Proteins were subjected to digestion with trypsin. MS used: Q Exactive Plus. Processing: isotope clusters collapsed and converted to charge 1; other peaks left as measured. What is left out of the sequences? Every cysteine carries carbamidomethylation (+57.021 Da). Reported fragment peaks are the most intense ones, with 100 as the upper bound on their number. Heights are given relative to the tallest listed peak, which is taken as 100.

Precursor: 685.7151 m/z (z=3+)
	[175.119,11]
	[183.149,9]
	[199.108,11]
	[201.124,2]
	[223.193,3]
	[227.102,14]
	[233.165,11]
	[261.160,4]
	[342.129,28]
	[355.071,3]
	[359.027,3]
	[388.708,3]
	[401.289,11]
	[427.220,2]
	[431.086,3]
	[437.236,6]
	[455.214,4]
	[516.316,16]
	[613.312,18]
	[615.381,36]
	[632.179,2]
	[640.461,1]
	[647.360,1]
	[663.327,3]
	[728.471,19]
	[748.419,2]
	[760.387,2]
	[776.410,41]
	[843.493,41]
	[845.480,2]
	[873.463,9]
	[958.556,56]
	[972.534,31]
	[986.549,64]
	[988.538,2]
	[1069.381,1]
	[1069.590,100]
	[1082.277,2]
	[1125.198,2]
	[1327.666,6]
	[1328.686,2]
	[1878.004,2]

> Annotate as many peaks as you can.
175.119 is y1; 401.289 is y3; 516.316 is y4; 615.381 is y5; 728.471 is y6; 843.493 is y7; 972.534 is y8; 1069.590 is y9; 261.160 is b2; 647.360 is b5; 776.410 is b6; 388.708 is b6++; 873.463 is b7; 437.236 is b7++; 986.549 is b8; 1327.666 is b11; 233.165 is a2; 748.419 is a6; 958.556 is a8; 199.108 is int EP-CO; 227.102 is int EP; 342.129 is int PED; 455.214 is int LPED

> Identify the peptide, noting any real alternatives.
#1 IFMRVEPLPEDIVDLIR, firm, 99%

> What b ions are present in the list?
b2, b5, b6, b7, b8 and b11.

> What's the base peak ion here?
The ion y9 accounts for m/z 1069.590: the last 9 residues (PEDIVDLIR), charge 1+.

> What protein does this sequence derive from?
Elongation factor 2 (fusA, A0A060HQK7), residues 520 to 536.

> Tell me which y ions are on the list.
y1, y3, y4, y5, y6, y7, y8 and y9.